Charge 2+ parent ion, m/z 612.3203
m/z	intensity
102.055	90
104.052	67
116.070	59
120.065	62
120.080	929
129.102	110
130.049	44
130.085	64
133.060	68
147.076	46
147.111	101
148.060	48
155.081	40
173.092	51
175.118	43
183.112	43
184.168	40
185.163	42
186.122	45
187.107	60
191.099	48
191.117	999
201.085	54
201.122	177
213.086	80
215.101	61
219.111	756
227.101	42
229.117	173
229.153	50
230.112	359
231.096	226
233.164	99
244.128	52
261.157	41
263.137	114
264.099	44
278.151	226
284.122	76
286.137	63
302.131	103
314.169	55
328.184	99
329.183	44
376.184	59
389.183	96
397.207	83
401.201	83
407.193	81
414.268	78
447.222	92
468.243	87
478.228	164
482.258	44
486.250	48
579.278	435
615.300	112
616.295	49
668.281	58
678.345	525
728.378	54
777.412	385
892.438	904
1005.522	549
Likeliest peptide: AFIDVVTAEMK (very high, 99%)
Mods: none
Chemical formula: C55H90N12O17S
Intensity explained: 78%
Backbone bonds with an ion: 9 of 10
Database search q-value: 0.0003
From protein: HU family DNA-binding protein (GXM18_22690, A0ABX6JHC0)
Taxon: Blautia producta
Fragment ions: immonium E = 102.055, immonium M = 104.052, immonium F = 120.080, y1-18 = 129.102, y1-17 = 130.085, y1 = 147.111, int TA-18 = 155.081, int TA = 173.092, int VT-18 = 183.112, int DV-28 = 187.107, a2 = 191.117, int AE = 201.085, int VT = 201.122, int DV = 215.101, b2 = 219.111, int ID = 229.117, int FI-28 = 233.164, int FI = 261.157, y2 = 278.151, int TAE-18 = 284.122, int TAE = 302.131, int DVV = 314.169, int IDV = 328.184, int FID = 376.184, y3-18 = 389.183, int VTAE = 401.201, y3 = 407.193, b4 = 447.222, y4 = 478.228, y5 = 579.278, y6 = 678.345, y7 = 777.412, y8 = 892.438, y9 = 1005.522

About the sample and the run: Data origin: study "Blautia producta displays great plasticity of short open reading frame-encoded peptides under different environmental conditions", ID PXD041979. The sample material stems from Blautia producta ATCC 27340 = DSM 2950. Recorded for this sample: strain: DSM 2950; genome: CP039126; material: cells; time: exponential phase; medium: YCFA; extract: low-molecular-weight fraction, basic depletion (ACN/TEAB). Enzyme used for proteolysis: trypsin. The experiment used HCD for fragmentation.